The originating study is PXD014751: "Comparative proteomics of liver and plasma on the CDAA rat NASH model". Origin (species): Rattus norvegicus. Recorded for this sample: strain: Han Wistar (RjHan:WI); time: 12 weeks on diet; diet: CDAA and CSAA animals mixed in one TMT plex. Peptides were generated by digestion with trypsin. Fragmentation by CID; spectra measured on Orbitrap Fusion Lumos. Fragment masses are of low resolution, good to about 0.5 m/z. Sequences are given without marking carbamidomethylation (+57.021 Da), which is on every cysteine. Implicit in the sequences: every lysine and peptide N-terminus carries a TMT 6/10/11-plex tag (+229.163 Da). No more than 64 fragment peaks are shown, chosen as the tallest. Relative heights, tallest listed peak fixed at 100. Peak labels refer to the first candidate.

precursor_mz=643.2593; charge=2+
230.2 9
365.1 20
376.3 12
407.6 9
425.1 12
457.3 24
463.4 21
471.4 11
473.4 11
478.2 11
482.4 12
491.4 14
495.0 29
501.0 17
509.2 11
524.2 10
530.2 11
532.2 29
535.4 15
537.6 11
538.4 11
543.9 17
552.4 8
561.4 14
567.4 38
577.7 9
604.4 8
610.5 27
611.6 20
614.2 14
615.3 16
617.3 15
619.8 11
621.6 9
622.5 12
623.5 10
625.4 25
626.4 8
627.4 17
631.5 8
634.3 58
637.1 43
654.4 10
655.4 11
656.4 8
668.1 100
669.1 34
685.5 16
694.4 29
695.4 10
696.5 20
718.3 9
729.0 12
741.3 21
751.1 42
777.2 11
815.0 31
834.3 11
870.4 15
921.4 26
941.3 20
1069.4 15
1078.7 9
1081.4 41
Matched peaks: 365.1 -> y2; 509.2 -> y4; 941.3 -> y8; 473.4 -> b2; 530.2 -> b3; 617.3 -> b4; 834.3 -> b6; 921.4 -> b7; 1081.4 -> b8; 634.3 -> prec-H2O²⁺
Call: DQGSCGSCW [99%]
Calculated monoisotopic mass: 1284.5066 Da | Explained intensity: 19% | Bonds covered: 8 of 8